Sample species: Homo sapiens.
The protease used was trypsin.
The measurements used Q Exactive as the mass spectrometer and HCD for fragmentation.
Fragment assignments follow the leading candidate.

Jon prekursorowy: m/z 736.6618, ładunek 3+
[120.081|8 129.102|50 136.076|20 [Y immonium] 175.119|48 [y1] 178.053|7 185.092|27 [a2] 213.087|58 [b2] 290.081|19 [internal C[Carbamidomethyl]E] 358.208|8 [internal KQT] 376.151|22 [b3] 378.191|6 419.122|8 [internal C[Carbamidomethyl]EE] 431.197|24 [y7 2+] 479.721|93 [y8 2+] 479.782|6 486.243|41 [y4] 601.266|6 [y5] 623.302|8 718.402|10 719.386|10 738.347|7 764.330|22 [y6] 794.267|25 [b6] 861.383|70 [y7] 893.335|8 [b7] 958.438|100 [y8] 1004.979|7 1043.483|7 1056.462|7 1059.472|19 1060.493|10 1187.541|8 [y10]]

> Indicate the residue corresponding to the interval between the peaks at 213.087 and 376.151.
The distance between the peaks is 163.064, which fits the residue mass of tyrosine (Y), 163.063.

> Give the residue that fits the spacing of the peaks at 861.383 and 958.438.
A residue mass of 97.053, that of proline (P), matches the observed gap of 97.055.

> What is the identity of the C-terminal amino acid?
Arginine [R].

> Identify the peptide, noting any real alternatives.
1. PDYC[Carbamidomethyl]EEVKQTPPYDSSHR [99%]